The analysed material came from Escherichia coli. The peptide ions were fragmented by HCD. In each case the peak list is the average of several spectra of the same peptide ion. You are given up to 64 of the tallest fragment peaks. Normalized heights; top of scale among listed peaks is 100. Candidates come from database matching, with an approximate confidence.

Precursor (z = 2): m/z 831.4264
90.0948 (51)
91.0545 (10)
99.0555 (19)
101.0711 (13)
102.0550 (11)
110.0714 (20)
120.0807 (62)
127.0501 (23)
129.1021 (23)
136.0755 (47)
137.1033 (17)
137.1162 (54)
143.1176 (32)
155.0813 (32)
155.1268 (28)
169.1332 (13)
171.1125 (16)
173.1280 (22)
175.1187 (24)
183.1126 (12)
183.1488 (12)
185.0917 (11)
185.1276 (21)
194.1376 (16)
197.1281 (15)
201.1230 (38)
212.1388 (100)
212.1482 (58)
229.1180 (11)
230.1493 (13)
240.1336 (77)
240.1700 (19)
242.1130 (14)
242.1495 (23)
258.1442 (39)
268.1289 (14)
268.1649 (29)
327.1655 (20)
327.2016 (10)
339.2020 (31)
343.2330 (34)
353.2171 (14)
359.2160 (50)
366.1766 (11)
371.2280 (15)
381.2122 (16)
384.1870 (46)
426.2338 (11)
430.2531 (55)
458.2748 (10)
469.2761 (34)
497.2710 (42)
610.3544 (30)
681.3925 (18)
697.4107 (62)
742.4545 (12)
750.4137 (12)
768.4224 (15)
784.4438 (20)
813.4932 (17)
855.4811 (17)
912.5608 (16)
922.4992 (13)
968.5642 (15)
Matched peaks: y1-H2O at 229.12; b7-H2O at 768.42; immonium F at 120.08
Call: [Succinyl]-MISGILASPGIAFGK[Succinyl]
P(correct): 60%